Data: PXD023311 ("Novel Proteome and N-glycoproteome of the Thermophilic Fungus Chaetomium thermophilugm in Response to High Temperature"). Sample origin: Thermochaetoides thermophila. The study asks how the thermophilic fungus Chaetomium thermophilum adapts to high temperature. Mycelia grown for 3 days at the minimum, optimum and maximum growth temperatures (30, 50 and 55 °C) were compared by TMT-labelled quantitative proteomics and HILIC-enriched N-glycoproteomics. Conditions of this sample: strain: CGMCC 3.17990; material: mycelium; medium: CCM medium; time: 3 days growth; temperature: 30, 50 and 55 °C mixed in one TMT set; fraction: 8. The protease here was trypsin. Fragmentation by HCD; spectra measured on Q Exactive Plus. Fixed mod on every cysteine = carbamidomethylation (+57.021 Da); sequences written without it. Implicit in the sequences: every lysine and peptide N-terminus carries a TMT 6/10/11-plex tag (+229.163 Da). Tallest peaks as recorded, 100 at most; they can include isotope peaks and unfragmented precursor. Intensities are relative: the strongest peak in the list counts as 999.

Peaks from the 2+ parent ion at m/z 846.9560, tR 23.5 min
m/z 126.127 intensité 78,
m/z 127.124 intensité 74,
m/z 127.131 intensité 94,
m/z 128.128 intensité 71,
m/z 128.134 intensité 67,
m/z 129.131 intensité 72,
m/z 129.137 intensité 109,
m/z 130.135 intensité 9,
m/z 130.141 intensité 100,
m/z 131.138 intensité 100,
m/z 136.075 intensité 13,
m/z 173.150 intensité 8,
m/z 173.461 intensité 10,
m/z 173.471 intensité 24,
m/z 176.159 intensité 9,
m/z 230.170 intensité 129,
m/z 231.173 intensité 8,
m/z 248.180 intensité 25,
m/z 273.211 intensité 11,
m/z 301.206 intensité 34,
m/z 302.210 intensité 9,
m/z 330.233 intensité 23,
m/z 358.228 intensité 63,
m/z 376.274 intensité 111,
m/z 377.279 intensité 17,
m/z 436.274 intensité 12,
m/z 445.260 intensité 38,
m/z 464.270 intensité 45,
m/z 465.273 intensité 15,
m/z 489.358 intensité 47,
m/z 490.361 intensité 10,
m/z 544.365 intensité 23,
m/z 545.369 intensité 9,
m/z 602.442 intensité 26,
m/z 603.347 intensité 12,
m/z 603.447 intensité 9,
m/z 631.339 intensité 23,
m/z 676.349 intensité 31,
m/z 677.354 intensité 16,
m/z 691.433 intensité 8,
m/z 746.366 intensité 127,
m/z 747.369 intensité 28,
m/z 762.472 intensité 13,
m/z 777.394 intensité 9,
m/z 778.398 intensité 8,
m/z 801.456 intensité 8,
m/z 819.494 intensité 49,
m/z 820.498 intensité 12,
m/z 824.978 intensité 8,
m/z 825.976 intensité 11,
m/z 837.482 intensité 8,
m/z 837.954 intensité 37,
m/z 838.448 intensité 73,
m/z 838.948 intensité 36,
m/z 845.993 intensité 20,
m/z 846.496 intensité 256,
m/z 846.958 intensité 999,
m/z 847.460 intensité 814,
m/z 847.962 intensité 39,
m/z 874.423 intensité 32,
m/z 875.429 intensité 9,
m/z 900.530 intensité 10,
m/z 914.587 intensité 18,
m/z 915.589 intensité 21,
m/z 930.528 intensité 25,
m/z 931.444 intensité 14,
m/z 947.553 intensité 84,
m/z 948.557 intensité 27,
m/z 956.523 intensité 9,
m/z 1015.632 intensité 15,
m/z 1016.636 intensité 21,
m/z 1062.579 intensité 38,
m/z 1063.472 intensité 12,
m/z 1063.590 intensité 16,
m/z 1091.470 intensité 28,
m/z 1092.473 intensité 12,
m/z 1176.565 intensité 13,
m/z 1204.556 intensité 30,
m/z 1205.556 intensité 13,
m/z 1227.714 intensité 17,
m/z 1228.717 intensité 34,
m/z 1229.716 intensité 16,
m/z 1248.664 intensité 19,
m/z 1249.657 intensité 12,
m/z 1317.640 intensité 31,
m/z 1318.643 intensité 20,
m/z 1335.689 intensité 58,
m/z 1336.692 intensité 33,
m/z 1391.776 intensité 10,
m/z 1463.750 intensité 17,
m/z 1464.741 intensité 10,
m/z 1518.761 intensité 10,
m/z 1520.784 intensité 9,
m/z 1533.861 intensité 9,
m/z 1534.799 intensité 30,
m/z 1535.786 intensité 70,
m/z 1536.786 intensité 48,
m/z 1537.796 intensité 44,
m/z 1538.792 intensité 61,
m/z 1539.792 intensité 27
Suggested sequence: QSWDQGCLLK, 99%
Formula: C69[13C]8H123N17[15N]2O21S | Calculated monoisotopic mass: 1691.9071 Da | Intensity explained: 78% | Backbone bonds with an ion: 9 of 9 | From protein: Uncharacterized protein (CTHT_0054070, G0SBM1) | Residues: 120-129 | Observed mass: 1691.897 Da | Order not shown by the fragments: none
Annotation:
376.274,y1 +K
489.358,y2 +L
602.442,y3 +L
762.472,y4 +C
819.494,y5 +G
947.553,y6 +Q
1062.579,y7 +D
1248.664,y8 +W
1335.689,y9 +S
358.228,b1 +Q
445.260,b2 +S
631.339,b3 +W
746.366,b4 +D
874.423,b5 +Q
931.444,b6 +G
1091.470,b7 +C
1204.556,b8 +L
1317.640,b9 +L
930.528,y6-NH3
330.233,a1
603.347,a3
1176.565,a8
837.954,precursor-H2O 2+
838.448,precursor-NH3 2+
846.958,precursor 2+
230.170,intact tag
126.127,reporter
127.124,reporter
127.131,reporter
128.128,reporter
128.134,reporter
129.131,reporter
129.137,reporter
130.135,reporter
130.141,reporter
131.138,reporter
231.173,intact tag isotope
377.279,y1 isotope
490.361,y2 isotope
603.447,y3 isotope
747.369,b4 isotope
820.498,y5 isotope
838.948,precursor-NH3 2+ isotope
847.460,precursor 2+ isotope
847.962,precursor 2+ 2nd isotope
875.429,b5 isotope
948.557,y6 isotope
1063.590,y7 isotope
1092.473,b7 isotope
1205.556,b8 isotope
1249.657,y8 isotope
1318.643,b9 isotope
1336.692,y9 isotope
Looks chimeric with: AYPDTPSQLLK, charge 2, m/z 845.99; its peaks: b2 464.270, b4 676.349, b5 777.394, y6 914.587, y7 1015.632, y9 1227.714